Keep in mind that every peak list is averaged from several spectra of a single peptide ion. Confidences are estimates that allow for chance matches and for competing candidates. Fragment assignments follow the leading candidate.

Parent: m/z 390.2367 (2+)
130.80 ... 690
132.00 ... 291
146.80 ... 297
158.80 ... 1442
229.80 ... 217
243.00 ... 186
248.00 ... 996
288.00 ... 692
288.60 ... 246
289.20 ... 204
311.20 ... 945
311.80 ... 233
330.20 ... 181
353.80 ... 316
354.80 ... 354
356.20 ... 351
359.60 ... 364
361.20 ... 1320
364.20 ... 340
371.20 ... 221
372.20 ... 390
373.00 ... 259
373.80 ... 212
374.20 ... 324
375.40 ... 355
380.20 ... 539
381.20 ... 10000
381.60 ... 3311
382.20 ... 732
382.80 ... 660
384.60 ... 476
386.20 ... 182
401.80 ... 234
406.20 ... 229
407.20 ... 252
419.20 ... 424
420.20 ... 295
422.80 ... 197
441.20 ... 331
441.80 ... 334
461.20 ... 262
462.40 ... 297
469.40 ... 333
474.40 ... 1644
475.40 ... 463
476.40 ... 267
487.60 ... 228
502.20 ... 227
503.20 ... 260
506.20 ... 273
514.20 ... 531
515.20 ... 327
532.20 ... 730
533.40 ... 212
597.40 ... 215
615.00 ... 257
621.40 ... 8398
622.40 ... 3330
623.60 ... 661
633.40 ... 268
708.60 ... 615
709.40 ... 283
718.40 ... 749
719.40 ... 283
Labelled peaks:
y2 +TK 248.00
y3 +L 361.20
y4 +L 474.40
y5 +F 621.40
y5(2+) 311.20
b2 +AS 158.80
b4 +FL 419.20
b5 +L 532.20
b6 +T 633.40
b5-H2O 514.20
parent-H2O(2+) 381.20
y4 M+1 475.40
y5 M+1 622.40
ID: ASFLLTK [very strong]
Modifications: none | Chemical formula: C37H62N8O10 | Bond coverage: 5 of 6

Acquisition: Species of origin: Danio rerio. MS2 fragmentation method: CID. Fragments were measured at unit resolution, so match them within 0.5 m/z.